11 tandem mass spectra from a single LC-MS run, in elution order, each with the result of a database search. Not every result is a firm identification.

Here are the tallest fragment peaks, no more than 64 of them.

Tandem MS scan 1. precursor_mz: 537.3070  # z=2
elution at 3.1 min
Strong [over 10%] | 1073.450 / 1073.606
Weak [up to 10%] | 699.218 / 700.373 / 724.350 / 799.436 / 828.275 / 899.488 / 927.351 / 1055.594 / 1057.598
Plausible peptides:
1. GTVVTGRVER (prob. 0.60)
2. none of these (prob. 0.40)
Observed mass: 1072.599 Da
Peak identities: {"y6-NH3": 700.373, "y7-NH3": 799.436, "b9": 899.488, "precursor": 1073.606}

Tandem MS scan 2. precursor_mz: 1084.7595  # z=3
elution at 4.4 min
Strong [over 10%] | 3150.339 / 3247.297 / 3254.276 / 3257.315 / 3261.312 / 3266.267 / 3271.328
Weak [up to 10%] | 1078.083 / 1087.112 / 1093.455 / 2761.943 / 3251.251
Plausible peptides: no reliable match
Observed mass: 3251.257 Da

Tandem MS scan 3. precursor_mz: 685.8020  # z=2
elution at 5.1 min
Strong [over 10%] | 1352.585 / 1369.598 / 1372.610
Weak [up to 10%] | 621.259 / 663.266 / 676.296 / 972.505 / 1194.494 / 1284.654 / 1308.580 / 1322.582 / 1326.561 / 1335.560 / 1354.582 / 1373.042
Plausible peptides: unknown
Observed mass: 1369.589 Da

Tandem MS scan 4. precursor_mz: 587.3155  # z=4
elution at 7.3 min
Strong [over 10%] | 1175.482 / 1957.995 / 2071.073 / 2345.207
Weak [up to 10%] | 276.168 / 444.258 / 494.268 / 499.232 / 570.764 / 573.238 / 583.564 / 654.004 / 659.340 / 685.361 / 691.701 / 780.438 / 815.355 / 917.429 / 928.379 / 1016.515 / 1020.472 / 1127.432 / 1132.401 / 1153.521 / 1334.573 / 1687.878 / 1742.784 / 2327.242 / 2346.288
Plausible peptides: not identified
Observed mass: 2345.233 Da

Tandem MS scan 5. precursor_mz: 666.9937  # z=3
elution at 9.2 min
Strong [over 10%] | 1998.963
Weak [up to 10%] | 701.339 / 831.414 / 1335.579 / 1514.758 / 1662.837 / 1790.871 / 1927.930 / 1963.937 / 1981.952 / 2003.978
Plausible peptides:
1. AHEFLHEMNRDVFTPR (prob. 0.90)
Explained intensity: 92% | Observed mass: 1997.959 Da
Peak identities: {"y11++": 701.339, "y13++": 831.414, "y12": 1514.758, "y14": 1790.871, "y15": 1927.930, "precursor": 1998.963}

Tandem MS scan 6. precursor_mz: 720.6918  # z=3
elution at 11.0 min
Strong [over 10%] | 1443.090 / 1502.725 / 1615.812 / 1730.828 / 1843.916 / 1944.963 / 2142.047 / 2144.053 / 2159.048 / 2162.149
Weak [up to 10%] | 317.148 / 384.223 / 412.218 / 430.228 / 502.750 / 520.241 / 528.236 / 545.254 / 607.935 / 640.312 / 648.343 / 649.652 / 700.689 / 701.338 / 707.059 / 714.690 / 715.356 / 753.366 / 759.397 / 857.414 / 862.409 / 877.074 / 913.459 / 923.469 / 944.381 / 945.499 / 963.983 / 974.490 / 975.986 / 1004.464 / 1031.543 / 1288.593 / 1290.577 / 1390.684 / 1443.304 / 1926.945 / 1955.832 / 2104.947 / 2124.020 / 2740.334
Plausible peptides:
1. SQTIDLTLDGLSC[+57.0215]GHC[+57.0215]VKR (prob. 0.90)
Explained intensity: 43% | Observed mass: 2159.054 Da
Peak identities: {"b3": 317.148, "b4-H2O": 412.218, "b4": 430.228, "b5-NH3": 528.236, "b5": 545.254, "y12++": 701.338, "precursor-H2O+++": 714.690, "b7": 759.397, "y15-NH3++": 857.414, "y16-H2O++": 913.459, "y17-H2O++": 963.983, "y11": 1288.593, "y13": 1502.725, "y14": 1615.812, "y15": 1730.828, "y16": 1843.916, "y17-H2O": 1926.945, "y17": 1944.963}

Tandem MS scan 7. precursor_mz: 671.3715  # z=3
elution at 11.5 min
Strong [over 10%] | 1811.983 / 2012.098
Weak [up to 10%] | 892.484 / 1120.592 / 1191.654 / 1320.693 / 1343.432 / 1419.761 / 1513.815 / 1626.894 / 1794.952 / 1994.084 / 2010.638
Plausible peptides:
1. TVGQLLKEHNAEVTGFIR (prob. 0.90)
Explained intensity: 93% | Observed mass: 2011.093 Da
Peak identities: {"y8": 892.484, "b11": 1191.654, "b12": 1320.693, "b13": 1419.761, "y13": 1513.815, "y14": 1626.894, "y16-NH3": 1794.952, "y16": 1811.983, "precursor": 2012.098}

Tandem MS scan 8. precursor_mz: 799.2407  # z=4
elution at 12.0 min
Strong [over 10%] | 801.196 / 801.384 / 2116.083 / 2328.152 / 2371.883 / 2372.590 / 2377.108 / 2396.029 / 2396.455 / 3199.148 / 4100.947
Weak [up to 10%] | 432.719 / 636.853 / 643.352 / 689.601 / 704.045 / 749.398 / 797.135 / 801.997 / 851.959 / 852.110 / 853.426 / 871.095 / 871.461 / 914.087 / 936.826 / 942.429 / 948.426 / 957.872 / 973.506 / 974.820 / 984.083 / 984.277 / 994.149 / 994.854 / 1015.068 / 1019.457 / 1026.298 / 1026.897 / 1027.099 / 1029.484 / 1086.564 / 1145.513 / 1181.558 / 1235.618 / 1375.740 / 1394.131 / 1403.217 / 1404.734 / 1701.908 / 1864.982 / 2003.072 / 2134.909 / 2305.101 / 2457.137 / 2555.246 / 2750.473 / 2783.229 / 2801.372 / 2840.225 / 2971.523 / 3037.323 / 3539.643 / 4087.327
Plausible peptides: unknown
Observed mass: 3192.934 Da

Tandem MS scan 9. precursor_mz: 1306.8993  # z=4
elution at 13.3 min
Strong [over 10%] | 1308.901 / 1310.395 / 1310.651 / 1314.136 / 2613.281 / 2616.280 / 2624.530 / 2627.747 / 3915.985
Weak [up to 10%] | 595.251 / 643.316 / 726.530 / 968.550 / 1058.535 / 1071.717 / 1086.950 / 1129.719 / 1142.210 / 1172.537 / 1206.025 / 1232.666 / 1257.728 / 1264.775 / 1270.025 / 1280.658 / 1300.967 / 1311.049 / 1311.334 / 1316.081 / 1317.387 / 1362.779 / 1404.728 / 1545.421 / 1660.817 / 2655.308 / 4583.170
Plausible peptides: no confident match
Observed mass: 5223.568 Da

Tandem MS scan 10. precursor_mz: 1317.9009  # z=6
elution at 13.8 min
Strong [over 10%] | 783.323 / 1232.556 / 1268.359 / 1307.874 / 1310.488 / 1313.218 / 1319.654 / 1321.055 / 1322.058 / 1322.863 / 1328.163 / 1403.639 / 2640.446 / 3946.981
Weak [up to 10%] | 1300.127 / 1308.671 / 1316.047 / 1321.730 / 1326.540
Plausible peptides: unassigned
Observed mass: 7901.362 Da

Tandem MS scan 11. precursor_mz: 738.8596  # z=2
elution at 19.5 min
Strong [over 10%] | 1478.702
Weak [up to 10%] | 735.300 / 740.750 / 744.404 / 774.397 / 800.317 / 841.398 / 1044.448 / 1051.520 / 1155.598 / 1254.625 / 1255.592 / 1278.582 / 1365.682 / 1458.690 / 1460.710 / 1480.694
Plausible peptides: unassigned
Observed mass: 1475.705 Da

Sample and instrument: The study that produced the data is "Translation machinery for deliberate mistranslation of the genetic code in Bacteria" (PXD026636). Material from Escherichia coli was analysed. Conditions of this sample: material: affinity-purified GFP-mCherry reporter protein; extract: trypsin and chymotrypsin digest. The proteins were cleaved with trypsin. Data were collected on timsTOF Pro.